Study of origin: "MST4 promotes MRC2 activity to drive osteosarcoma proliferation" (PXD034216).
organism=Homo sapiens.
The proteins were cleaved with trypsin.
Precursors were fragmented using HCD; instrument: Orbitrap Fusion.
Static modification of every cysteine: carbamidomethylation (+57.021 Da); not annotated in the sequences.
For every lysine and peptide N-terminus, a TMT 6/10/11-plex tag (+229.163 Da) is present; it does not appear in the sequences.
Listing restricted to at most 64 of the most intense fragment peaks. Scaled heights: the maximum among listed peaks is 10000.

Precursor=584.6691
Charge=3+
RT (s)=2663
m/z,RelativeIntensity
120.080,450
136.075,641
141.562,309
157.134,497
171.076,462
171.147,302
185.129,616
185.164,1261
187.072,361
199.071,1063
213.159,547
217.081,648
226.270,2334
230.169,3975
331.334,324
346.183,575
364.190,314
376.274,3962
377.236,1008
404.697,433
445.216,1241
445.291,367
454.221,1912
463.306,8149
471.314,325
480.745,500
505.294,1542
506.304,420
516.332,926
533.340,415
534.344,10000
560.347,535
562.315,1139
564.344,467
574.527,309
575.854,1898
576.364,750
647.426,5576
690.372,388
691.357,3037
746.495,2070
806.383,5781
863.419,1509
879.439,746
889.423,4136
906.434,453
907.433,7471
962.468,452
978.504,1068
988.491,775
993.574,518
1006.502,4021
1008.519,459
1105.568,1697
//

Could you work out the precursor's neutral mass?
With 1.00728 as the proton mass, (m/z − 1.00728) × 3 = 1750.985 Da.

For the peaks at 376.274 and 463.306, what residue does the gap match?
Subtraction gives 87.032, which matches the residue mass of serine (S) (87.032).

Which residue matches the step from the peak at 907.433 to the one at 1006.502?
Subtraction gives 99.069, which matches the residue mass of valine (V) (99.068).

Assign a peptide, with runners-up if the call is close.
FQGEDTVVIASK
Est. probability: 0.99

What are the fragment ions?
120.080 is imm. F, 157.134 is IA-CO internal, 185.129 is IA internal, 185.164 is VI-CO internal, 187.072 is GE internal, 199.071 is DT-H2O internal, 213.159 is VI internal, 217.081 is DT internal, 230.169 is tag ion, 376.274 is y1, 377.236 is b1, 445.291 is y2-H2O, 463.306 is y2, 505.294 is b2, 516.332 is y3-H2O, 534.344 is y3, 562.315 is b3, 647.426 is y4, 691.357 is b4, 746.495 is y5, 806.383 is b5, 879.439 is a6, 889.423 is b6-H2O, 907.433 is b6, 978.504 is a7, 988.491 is b7-H2O, 1006.502 is b7, 1105.568 is b8

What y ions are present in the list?
y1, y2, y3, y4 and y5.

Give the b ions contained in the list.
b1, b2, b3, b4, b5, b6, b7 and b8.